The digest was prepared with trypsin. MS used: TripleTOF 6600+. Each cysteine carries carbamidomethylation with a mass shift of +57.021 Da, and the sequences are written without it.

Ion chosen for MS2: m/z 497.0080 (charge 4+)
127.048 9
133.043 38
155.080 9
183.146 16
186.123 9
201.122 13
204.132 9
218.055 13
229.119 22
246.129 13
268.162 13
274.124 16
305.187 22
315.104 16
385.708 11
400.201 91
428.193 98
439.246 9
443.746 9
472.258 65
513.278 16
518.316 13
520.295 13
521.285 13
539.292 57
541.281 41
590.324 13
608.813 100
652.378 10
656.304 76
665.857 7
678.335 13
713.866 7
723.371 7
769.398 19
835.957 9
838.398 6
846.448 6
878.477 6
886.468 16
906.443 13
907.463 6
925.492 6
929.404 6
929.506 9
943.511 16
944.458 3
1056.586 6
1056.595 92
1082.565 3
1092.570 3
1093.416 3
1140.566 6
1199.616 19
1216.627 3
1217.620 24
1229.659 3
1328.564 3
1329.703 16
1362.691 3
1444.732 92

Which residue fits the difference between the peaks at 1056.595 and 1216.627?
The gap equals 160.032 and corresponds to cysteine (C) with carbamidomethylation, which has a residue mass of 160.031.

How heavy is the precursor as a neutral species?
1984.003 Da. Working: subtract the proton mass 1.00728 from the m/z, then multiply by 4.

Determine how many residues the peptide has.
18 residues.

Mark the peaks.
133.043: a1; 155.080: int GP; 186.123: y2-H2O; 201.122: int ID-CO; 204.132: y2; 229.119: int ID; 268.162: int GPL; 305.187: y3; 400.201: a4; 428.193: b4; 443.746: y8++; 472.258: y9++; 520.295: y10-NH3++; 521.285: y5-H2O; 539.292: y5; 541.281: b5; 608.813: y11++; 652.378: y6; 656.304: b6; 713.866: y13-H2O++; 769.398: b7; 835.957: y15++; 925.492: y9-H2O; 929.404: b8; 943.511: y9; 1056.595: y10; 1199.616: y11-NH3; 1216.627: y11; 1329.703: y12; 1444.732: y13

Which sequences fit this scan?
CGPLIDLCLGPHIPHTGK
Probability correct: 99%
Other possibilities: none close